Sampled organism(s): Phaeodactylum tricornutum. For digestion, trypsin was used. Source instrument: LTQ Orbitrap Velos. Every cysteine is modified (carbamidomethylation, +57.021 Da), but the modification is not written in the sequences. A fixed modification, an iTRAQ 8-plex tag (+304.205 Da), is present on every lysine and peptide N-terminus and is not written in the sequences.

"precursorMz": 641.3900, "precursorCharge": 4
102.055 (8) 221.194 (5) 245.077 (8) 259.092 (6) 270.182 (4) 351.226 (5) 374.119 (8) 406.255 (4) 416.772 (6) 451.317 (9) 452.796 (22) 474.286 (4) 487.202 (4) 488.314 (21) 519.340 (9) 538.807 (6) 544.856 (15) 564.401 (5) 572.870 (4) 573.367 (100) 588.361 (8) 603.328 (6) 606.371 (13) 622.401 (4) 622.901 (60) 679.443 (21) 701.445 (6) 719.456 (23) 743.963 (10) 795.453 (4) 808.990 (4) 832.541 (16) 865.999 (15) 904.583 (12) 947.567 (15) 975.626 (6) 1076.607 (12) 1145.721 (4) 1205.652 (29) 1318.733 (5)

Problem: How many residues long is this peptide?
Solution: Length: 18 residues.

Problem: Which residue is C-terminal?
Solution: Arginine, i.e. R.

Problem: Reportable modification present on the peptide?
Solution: No modification to report.

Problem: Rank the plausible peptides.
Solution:
1) TLSLLDEELVGLAPVKTR (prob. 0.99)

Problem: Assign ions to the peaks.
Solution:
y5	904.58
y5^2+	452.80
y6	975.63
y6^2+	488.31
y7^2+	544.86
y8	1145.72
y8^2+	573.37
y9^2+	622.90
y10^2+	679.44
y11^2+	743.96
y13^2+	866.00
b1	406.26
b2	519.34
b3	606.37
b4	719.46
b5	832.54
b6	947.57
b7	1076.61
b8	1205.65
b9	1318.73
b3-H2O	588.36
b4-H2O	701.45
int DE	245.08
int EE	259.09
int LVG	270.18
int DEE	374.12
int LDEE	487.20
immonium E	102.06